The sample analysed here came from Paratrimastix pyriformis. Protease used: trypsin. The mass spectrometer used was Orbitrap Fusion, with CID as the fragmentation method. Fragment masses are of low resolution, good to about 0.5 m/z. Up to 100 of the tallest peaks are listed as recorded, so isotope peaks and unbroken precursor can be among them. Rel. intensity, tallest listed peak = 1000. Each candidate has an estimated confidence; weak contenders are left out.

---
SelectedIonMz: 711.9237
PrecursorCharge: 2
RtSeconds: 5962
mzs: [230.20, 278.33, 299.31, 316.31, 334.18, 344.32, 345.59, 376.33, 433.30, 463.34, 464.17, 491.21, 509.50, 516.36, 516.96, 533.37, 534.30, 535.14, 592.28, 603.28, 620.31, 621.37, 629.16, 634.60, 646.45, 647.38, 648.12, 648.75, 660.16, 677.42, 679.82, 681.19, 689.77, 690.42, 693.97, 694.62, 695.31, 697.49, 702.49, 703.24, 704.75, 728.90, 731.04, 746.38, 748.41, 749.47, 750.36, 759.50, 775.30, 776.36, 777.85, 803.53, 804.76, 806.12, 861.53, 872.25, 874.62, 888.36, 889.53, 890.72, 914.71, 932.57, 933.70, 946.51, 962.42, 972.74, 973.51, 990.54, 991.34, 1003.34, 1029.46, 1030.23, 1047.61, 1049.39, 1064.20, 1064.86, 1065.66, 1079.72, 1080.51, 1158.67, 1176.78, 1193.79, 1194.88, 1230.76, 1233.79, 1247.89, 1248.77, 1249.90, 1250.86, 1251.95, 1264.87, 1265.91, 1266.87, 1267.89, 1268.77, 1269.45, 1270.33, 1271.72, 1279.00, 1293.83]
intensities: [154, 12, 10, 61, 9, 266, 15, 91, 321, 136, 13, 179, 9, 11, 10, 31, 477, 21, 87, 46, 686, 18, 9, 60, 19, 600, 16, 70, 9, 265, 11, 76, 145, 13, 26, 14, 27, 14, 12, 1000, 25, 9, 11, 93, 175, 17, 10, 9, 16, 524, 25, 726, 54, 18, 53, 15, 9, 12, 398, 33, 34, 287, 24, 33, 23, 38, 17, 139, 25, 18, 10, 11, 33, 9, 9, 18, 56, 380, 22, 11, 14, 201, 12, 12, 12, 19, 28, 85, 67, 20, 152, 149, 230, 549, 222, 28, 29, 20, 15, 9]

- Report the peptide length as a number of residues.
  9 residues in total.

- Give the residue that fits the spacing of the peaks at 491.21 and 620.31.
  The gap amounts to 129.10; the matching residue is glutamate (E) at residue mass 129.04.

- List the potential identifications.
  [TMT6plex]-NFEGVLTGK[TMT6plex], firm, 99%

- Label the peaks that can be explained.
  y1+ (376.33) | y2+ (433.30) | y3+ (534.30) | y4+ (647.38) | y5+ (746.38) | y6+ (803.53) | y7+ (932.57) | y8+ (1079.72) | b1+ (344.32) | b2+ (491.21) | b3+ (620.31) | b4+ (677.42) | b5+ (776.36) | b6+ (889.53) | b7+ (990.54) | b8+ (1047.61) | b3-NH3+ (603.28) | a1+ (316.31) | a2+ (463.34) | a3+ (592.28) | a5+ (748.41) | a6+ (861.53) | precursor-H2O++ (703.24) | y3+ M+1 (535.14) | b3+ M+1 (621.37) | b6+ M+1 (890.72) | y7+ M+1 (933.70)

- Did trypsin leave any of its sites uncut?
  Count: 0.